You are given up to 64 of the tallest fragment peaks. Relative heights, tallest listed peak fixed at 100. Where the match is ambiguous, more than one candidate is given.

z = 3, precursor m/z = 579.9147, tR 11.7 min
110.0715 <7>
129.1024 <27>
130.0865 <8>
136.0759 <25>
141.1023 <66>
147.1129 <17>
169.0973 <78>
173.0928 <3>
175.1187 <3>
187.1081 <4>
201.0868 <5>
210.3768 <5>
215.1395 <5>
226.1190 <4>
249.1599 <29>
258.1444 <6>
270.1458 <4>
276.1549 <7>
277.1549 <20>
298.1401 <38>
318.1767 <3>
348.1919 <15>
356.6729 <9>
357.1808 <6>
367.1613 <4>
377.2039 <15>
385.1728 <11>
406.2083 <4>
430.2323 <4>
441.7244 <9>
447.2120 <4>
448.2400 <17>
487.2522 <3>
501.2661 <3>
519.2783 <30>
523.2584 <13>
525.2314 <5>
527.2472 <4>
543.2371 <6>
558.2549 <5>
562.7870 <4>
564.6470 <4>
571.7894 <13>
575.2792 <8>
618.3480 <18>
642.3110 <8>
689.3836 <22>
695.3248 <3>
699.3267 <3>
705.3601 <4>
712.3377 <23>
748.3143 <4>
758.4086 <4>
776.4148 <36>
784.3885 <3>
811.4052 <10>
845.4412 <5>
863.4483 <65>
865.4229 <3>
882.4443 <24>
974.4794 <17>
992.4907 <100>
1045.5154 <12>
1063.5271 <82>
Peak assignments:
147.1129,y1
748.3143,y14^2
129.1024,y1-H2O
130.0865,y1-NH3
187.1081,y3-NH3^2
430.2323,y4-NH3
215.1395,a2
Potential peptides:
* IEDVGSDEEDDSGKDK: 60%
Likely interfering peptide: LYAVHQEGNK (2+), giving b2 277.1549, y3 318.1767, b3 348.1919, y5 575.2792, y6 712.3377, y7 811.4052, y8 882.4443

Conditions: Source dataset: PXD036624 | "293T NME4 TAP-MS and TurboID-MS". Species of origin: Homo sapiens. Recorded for this sample: strain: HEK293T; material: cells; treatment: bait: NME4. Peptides were produced with trypsin as the protease. The instrument was Q Exactive HF, and the fragmentation method was HCD.